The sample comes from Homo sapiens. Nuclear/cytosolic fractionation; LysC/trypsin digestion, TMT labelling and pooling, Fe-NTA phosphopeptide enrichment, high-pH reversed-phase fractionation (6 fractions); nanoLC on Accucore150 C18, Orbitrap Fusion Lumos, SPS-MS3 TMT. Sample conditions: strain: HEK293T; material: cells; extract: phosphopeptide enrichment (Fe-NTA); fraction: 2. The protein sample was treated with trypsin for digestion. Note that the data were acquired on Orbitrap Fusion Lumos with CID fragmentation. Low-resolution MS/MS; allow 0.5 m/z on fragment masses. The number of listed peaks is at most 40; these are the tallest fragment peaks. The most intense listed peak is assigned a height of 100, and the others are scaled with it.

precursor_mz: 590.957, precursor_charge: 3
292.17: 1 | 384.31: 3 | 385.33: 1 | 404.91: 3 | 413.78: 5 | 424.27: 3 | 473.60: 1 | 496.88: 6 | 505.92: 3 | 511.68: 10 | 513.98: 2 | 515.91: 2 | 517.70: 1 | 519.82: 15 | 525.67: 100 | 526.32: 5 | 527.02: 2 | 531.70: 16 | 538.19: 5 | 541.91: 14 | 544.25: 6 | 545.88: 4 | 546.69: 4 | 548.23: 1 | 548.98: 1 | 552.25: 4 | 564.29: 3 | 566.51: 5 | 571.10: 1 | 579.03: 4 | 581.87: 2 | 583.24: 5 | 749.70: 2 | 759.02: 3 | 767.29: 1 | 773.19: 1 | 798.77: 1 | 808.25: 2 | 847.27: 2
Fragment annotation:
413.78 y(7)++
545.88 y(9)++ +PS[Phospho]
496.88 y(9)-H3PO4++
583.24 b(3)-H3PO4
424.27 b(5)-H3PO4++
Top candidate: [TMT6plex]-RQS[Phospho]PS[Phospho]PSTRPIR, 0.80; else [TMT6plex]-RQS[Phospho]PSPS[Phospho]TRPIR, 0.05
Positional isomers that this scan does not fully resolve.
Protein match: Serine/arginine repetitive matrix protein 1 (SRRM1, Q8IYB3); Organism: Homo sapiens; Observed mass: 1769.849 Da